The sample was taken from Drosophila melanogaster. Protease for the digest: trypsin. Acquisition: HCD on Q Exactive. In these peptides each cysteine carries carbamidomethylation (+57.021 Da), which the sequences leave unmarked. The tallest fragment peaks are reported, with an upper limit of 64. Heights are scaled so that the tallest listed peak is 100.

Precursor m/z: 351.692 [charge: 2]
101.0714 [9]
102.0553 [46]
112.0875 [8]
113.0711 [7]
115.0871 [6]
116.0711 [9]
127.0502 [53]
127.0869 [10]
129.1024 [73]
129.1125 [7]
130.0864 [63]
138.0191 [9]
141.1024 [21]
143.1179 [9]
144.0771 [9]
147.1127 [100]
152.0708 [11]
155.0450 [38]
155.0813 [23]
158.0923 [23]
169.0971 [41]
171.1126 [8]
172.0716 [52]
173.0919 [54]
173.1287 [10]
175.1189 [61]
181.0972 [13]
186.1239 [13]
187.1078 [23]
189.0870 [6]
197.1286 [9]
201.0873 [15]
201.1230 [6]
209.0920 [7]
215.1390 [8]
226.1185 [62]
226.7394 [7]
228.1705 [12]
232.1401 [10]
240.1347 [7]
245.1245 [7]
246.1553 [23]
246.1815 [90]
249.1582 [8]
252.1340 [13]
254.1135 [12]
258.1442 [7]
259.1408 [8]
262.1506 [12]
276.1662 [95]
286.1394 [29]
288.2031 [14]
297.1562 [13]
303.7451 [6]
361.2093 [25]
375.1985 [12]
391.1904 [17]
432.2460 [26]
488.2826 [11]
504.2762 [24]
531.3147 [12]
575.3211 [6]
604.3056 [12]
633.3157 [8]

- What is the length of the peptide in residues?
  7 residues.

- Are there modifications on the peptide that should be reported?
  No.

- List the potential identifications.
  GNVADVK, 98%

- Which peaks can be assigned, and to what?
  m/z 129.1024: y1-H2O
m/z 130.0864: y1-NH3
m/z 144.0771: a2
m/z 147.1127: y1
m/z 155.0450: b2-NH3
m/z 172.0716: b2
m/z 228.1705: y2-H2O
m/z 246.1815: y2
m/z 254.1135: b3-NH3
m/z 286.1394: VAD internal
m/z 361.2093: y3
m/z 432.2460: y4
m/z 531.3147: y5

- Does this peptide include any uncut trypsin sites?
  Zero missed sites.

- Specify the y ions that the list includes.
  y1, y2, y3, y4 and y5.